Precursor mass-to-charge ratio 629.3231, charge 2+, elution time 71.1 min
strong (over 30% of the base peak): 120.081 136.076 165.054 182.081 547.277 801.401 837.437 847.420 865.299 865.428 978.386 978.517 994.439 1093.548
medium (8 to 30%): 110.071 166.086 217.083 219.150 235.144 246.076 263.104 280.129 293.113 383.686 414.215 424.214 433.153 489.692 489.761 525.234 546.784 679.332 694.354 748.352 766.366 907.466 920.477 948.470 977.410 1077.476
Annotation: 166.09 y1 | 280.13 y2 | 679.33 b6 | 766.37 b7 | 383.69 b7(2+) | 865.43 b8 | 978.52 b9 | 489.76 b9(2+) | 546.78 b10(2+) | 263.10 y2-NH3 | 748.35 b7-H2O | 847.42 b8-H2O | 424.21 b8-H2O(2+) | 219.15 a2 | 837.44 a8 | 110.07 imm H | 120.08 imm F
Assignment: VFHAHSSVLNF
ID confidence: confident, 99%
Lower-ranked matches: none
Molecular formula: C59H84N16O15
Explained intensity: 44%
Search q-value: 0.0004
Protein match: Nuclear pore membrane glycoprotein 210 (NUP210, Q8TEM1)
Position in protein: 1415-1425
Observed mass: 1256.632 Da
Residues whose order the peaks leave open: V1-S6

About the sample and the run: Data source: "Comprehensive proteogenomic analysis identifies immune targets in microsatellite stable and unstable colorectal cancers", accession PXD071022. The origin of the sample is Homo sapiens. Sample conditions: material: primary tumor tissue (sigmoid colon); clinical group: colon adenocarcinoma; extract: HLA class I peptides (W6/32 immunoprecipitation). These are peptides measured without any protease digest. Mass spectrometer used: Orbitrap Ascend.